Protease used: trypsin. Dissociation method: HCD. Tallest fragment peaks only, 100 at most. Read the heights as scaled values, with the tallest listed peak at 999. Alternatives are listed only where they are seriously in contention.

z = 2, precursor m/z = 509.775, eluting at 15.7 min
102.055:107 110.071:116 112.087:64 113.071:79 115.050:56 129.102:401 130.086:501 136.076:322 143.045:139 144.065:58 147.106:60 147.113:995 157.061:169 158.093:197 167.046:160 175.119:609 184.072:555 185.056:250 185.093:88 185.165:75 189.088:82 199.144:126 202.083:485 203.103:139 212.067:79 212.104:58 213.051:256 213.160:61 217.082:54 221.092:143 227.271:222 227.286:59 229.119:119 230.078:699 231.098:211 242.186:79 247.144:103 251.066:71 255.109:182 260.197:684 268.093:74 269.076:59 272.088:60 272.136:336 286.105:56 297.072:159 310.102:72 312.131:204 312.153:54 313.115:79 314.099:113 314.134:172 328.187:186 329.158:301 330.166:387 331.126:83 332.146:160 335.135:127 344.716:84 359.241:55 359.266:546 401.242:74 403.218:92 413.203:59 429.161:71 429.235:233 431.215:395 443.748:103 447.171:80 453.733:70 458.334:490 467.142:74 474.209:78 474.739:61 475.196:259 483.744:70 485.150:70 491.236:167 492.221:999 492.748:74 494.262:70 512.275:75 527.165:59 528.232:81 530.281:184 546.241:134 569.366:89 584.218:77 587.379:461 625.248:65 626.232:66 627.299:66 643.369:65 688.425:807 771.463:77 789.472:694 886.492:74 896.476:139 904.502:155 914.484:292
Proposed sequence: NDTTEVVIK - very strong, 99%
PTMs: none
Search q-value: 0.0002
Order not shown by the fragments: none
Peak identities: imm E = 102.055 | y(1)-H2O = 129.102 | y(1)-NH3 = 130.086 | y(1) = 147.113 | a(2) = 202.083 | b(2)-H2O = 212.067 | b(2)-NH3 = 213.051 | b(2) = 230.078 | y(2)-H2O = 242.186 | y(2) = 260.197 | internal TEV-H2O = 312.153 | b(3)-H2O = 313.115 | b(3)-NH3 = 314.099 | internal TTE-H2O = 314.134 | internal EVV = 328.187 | internal TEV = 330.166 | b(3) = 331.126 | internal TTE = 332.146 | y(6)(2+) = 344.716 | y(3) = 359.266 | internal TEVV = 429.235 | internal TTEV = 431.215 | y(8)-H2O(2+) = 443.748 | internal DTTE = 447.171 | y(4) = 458.334 | y(5)-H2O = 569.366 | y(5) = 587.379 | y(6) = 688.425 | y(7)-H2O = 771.463 | y(7) = 789.472 | y(8)-H2O = 886.492 | y(8) = 904.502